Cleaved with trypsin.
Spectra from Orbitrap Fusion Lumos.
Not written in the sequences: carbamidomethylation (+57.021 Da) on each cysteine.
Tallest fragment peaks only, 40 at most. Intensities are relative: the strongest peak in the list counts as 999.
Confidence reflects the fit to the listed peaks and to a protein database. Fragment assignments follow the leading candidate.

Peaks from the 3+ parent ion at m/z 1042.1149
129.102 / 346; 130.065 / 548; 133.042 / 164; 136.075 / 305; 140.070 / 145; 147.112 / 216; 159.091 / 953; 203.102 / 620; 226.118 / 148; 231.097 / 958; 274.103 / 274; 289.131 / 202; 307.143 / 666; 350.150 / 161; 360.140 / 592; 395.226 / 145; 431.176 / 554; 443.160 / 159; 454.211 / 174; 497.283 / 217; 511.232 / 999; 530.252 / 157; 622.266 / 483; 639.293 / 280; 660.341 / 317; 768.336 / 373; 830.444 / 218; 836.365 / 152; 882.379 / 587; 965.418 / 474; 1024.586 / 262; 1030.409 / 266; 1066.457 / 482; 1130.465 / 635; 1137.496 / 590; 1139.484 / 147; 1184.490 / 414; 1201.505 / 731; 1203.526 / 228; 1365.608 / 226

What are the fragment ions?
147.112 -> y1+, 307.143 -> y2+, 454.211 -> y3+, 511.232 -> y4+, 639.293 -> y5+, 768.336 -> y6+, 882.379 -> y7+, 1130.465 -> y9+, 1201.505 -> y10+, 965.418 -> y24+++, 231.097 -> b2+, 360.140 -> b3+, 431.176 -> b4+, 530.252 -> b5+, 1365.608 -> b11+, 129.102 -> y1-H2O+, 289.131 -> y2-H2O+, 622.266 -> y5-NH3+, 1066.457 -> y9-CH4SO+, 1137.496 -> y10-CH4SO+, 1184.490 -> y10-NH3+, 203.102 -> a2+, 274.103 -> internal-TGD, 350.150 -> internal-WY, 133.042 -> immonium C(cam), 136.075 -> immonium Y, 159.091 -> immonium W

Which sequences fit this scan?
TEEAVDQDKWYWTGDVATM(+15.99)NEQGFCK - 0.99